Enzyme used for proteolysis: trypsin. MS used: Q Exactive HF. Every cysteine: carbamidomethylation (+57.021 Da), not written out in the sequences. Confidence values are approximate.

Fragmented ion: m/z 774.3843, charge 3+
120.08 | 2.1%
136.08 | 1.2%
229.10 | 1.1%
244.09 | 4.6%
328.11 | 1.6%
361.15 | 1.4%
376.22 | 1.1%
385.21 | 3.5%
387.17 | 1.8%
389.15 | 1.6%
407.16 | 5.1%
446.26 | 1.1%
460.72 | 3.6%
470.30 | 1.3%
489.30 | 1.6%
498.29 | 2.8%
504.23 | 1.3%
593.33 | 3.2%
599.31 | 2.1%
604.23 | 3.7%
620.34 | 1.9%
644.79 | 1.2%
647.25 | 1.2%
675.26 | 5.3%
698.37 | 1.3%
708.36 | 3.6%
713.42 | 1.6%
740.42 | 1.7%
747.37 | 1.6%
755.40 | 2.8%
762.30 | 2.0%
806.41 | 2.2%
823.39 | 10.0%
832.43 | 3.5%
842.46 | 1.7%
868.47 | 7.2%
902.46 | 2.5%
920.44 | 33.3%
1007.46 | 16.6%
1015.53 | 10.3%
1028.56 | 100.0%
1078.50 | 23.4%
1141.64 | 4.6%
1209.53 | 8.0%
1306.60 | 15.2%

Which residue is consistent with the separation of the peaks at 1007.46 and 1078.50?
Between the peaks lies a gap of 71.04, matching alanine (A), for which the residue mass is 71.04.

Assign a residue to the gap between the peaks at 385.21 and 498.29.
Difference 113.08, in line with leucine or isoleucine (L/I) (residue mass 113.08).

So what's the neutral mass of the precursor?
2320.131 Da. Working: subtract the proton mass 1.00728 from the m/z, then multiply by 3.

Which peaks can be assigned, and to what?
- y4, 446.26
- y5 +F, 593.33
- y6 +D, 708.36
- y7 +D, 823.39
- y8 +P, 920.44
- y8^2, 460.72
- y9 +S, 1007.46
- y9^2, 504.23
- y10 +A, 1078.50
- y11 +M, 1209.53
- y12 +P, 1306.60
- b4, 385.21
- b5 +I, 498.29
- b7 +IE, 740.42
- b9 +AG, 868.47
- b10 +F, 1015.53
- y12-H2O^2, 644.79
- a5, 470.30
- int(PM), 229.10
- int(PDD), 328.11
- int(PMAS), 387.17
- int(PDDFE), 604.23
- int(PDDFEA), 675.26
- imm. F, 120.08

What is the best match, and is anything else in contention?
LGVDIIEAGFPMASPDDFEAVK, 99%
Looks chimeric with: ENYIPVSLFYFR (2+, m/z 774.40): b2 244.09, b3 407.16, y6 832.43, y8 1028.56, y9 1141.64